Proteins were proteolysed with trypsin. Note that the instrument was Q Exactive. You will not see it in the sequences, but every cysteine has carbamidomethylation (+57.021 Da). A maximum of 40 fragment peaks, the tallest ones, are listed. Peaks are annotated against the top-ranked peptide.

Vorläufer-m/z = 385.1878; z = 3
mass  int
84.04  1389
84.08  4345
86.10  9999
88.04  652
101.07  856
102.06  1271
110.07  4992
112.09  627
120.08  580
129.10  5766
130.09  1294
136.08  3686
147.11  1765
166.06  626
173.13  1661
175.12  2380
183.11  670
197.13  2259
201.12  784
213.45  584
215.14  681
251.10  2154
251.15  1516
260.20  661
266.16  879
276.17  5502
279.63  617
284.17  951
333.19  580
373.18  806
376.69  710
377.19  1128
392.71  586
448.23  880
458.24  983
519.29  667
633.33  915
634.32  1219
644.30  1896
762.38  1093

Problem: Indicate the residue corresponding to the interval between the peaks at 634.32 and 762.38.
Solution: The gap is 128.06, which matches glutamine (Q), residue mass 128.06.

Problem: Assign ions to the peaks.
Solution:
84.04 immonium Q-NH3
84.08 immonium K-NH3
86.10 immonium L/I
88.04 immonium D
101.07 immonium Q
112.09 immonium R-NH3
136.08 immonium Y
175.12 y1
201.12 a2
276.17 y2
373.18 y3-H2O
519.29 y4
634.32 y5
762.38 y6

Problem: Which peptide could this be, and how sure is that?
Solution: LDYQDKDTR - near certain